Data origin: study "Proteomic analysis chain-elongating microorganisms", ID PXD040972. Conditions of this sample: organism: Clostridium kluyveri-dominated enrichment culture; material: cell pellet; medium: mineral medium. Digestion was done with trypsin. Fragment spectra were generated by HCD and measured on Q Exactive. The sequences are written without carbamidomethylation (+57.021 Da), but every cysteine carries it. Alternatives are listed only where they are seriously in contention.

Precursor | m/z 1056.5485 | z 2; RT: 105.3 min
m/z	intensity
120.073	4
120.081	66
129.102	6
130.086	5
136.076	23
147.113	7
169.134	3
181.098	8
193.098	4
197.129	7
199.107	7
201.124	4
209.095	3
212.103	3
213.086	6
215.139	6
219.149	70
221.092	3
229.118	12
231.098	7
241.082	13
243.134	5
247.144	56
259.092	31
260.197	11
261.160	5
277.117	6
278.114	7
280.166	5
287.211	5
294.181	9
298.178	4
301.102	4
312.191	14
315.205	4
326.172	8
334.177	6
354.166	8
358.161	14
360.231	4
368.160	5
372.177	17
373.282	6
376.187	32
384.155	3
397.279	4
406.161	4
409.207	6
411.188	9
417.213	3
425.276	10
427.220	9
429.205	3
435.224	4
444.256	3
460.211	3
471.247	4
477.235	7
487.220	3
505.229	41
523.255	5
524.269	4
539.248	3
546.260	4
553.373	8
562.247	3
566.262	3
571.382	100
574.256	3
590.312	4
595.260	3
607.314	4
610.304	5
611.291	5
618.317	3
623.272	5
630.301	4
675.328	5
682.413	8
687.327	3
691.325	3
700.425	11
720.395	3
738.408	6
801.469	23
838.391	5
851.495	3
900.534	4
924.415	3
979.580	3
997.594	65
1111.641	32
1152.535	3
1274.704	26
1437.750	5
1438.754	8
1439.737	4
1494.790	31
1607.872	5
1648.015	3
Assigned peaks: y1 (147.113), y2 (260.197), y3 (373.282), y5 (571.382), y6 (700.425), y7 (801.469), y8 (900.534), y9 (997.594), y10 (1111.641), y11 (1274.704), y12 (1437.750), y13 (1494.790), y14 (1607.872), b2 (247.144), b3 (376.187), b4 (505.229), b5 (618.317), b6 (675.328), b7 (838.391), y1-H2O (129.102), y1-NH3 (130.086), y5-H2O (553.373), y6-H2O (682.413), y9-H2O (979.580), b4-H2O (487.220), a2 (219.149), a4 (477.235), internal PV-CO (169.134), internal PT-H2O (181.098), internal GY-CO (193.098), internal PV (197.129), internal PT (199.107), internal VT (201.124), internal NP (212.103), internal TE-H2O (213.086), internal TI (215.139), internal GY (221.092), internal VE (229.118), internal TE (231.098), internal EE-H2O (241.082), internal EI (243.134), internal EE (259.092), internal YN (278.114), internal PVT-H2O (280.166), internal PTI-H2O (294.181), internal PVT (298.178), internal PTI (312.191), internal IGY (334.177), internal EEI-H2O (354.166), internal VEE (358.161), internal EEI (372.177), internal GYY (384.155), internal PTII (425.276), internal PVTE (427.220), internal VEEI (471.247), internal PVTEP (524.269), F immonium (120.081), Y immonium (136.076), y12 13C (1438.754)
Rank 1: FVEEIGYYNPVTEPTIIK
ID confidence: 0.99
Modifications: none; Monoisotopic mass: 2111.0827 Da; Explained intensity: 84%; Cleavages seen: 15 of 17; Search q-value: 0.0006; Measured neutral mass: 2111.082 Da; Order taken from the database: F1-V2, P14-T15